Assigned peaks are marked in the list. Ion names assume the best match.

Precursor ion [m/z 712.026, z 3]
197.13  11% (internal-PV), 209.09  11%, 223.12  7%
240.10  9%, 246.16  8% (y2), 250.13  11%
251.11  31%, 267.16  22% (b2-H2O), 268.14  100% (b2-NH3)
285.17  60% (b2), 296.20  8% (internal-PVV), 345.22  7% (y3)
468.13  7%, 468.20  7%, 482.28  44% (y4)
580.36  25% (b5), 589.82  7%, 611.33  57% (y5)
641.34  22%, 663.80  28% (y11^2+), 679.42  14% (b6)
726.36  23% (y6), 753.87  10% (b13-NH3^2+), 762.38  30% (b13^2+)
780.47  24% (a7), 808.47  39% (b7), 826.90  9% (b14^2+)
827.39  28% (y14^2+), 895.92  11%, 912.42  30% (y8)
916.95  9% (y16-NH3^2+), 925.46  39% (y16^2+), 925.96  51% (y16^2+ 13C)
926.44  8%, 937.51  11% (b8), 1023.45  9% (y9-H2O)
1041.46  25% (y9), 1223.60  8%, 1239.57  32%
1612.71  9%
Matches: {"QRPVVVEEREGEDEHVAR": "99%"}
Modifications: none | Monoisotopic mass: 2133.0563 Da | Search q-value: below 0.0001 | Protein match: Uncharacterized protein (LMXM_08_0860, E9AMG0) | Neutral mass: 2133.056 Da

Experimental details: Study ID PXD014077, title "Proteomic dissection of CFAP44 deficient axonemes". The sample was sourced from Leishmania mexicana MHOM/GT/2001/U1103. Sample details: strain: MHOM/GT/2001/U1103 Cas9 T7; material: flagellar skeletons (axonemes) of promastigotes; genotype: parental (Cas9 T7); extract: detergent- and salt-insoluble flagellar skeleton fraction. Proteins were digested with trypsin. Measured on Q Exactive (HCD).